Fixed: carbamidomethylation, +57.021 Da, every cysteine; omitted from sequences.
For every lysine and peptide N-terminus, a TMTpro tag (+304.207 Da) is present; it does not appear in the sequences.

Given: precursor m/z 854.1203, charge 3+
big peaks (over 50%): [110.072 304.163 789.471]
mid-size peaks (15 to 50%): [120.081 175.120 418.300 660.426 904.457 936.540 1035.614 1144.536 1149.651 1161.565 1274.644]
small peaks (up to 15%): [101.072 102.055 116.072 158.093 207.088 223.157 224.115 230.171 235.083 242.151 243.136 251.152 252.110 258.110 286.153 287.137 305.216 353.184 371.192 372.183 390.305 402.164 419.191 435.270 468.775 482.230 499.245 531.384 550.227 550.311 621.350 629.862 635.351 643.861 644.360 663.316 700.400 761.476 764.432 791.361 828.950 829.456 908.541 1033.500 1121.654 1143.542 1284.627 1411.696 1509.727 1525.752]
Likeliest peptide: LLEEFVNHIQELQIMDER [99%]
Theoretical neutral mass: 2559.3328 Da
Precursor error: +2.5 ppm
Bonds covered: 16 of 17
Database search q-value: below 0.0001
Source protein: Exocyst complex component 5 (Exoc5, Q3TPX4)
Order not fixed by the main ion series: L12-Q13
Identified fragments: 175.120 is y1 +R, 304.163 is y2 +E, 419.191 is y3 +D, 550.227 is y4 +M, 663.316 is y5 +I, 904.457 is y7 +LQ, 1033.500 is y8 +E, 1161.565 is y9 +Q, 1274.644 is y10 +I, 1411.696 is y11 +H, 1525.752 is y12 +N, 418.300 is b1 +L, 531.384 is b2 +L, 660.426 is b3 +E, 789.471 is b4 +E, 936.540 is b5 +F, 1035.614 is b6 +V, 1149.651 is b7 +N, 643.861 is b8++ +H, 700.400 is b9++ +I, 764.432 is b10++ +Q, 828.950 is b11++ +E, 158.093 is y1-NH3, 286.153 is y2-H2O, 287.137 is y2-NH3, 402.164 is y3-NH3, 1143.542 is y9-H2O, 1144.536 is y9-NH3, 635.351 is b8-NH3++, 390.305 is a1, 761.476 is a4, 908.541 is a5, 1121.654 is a7, 223.157 is int HI-CO, 224.115 is int NH-CO, 242.151 is int IQ, 243.136 is int LE, 251.152 is int HI, 252.110 is int NH, 258.110 is int QE, 353.184 is int IQE-H2O, 371.192 is int IQE, 101.072 is immonium Q, 102.055 is immonium E, 110.072 is immonium H, 120.081 is immonium F, 305.216 is tag ion, 644.360 is b8++ isotope, 829.456 is b11++ isotope

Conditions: Biological source: Mus musculus. Recorded for this sample: material: medial prefrontal cortex. Proteolysis: trypsin. Instrument for these spectra: Orbitrap Fusion Lumos.